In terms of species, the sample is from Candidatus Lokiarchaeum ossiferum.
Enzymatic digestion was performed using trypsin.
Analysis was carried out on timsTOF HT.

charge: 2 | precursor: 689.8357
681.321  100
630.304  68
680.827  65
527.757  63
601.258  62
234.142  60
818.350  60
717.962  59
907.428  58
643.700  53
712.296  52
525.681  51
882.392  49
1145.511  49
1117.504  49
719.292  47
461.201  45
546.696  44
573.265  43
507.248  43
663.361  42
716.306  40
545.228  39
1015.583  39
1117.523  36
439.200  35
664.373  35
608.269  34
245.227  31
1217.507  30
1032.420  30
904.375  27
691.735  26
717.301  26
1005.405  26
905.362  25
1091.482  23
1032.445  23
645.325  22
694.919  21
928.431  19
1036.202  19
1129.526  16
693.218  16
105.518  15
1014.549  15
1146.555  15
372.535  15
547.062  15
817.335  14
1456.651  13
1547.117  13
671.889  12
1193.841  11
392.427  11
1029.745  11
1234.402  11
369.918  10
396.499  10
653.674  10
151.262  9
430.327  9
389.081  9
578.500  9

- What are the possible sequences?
  RNNSEDTSQISK
Posterior probability: 98%

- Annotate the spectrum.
  234.142 -> y2; 663.361 -> y6; 907.428 -> y8; 601.258 -> b5; 716.306 -> b6; 817.335 -> b7; 904.375 -> b8; 1032.445 -> b9; 1145.511 -> b10; 573.265 -> b10^2; 1091.482 -> y10-17; 608.269 -> b11-17^2; 680.827 -> precursor-18^2; 681.321 -> precursor-17^2

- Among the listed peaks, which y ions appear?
  y2, y6 and y8.

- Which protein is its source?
  site-specific DNA-methyltransferase (adenine-specific) (NEF87_000479, A0ABY6HNP7), residues 758 to 769.

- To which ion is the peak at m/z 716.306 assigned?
  Identity of m/z 716.306: b6 - the first 6 residues (RNNSED), charge 1+.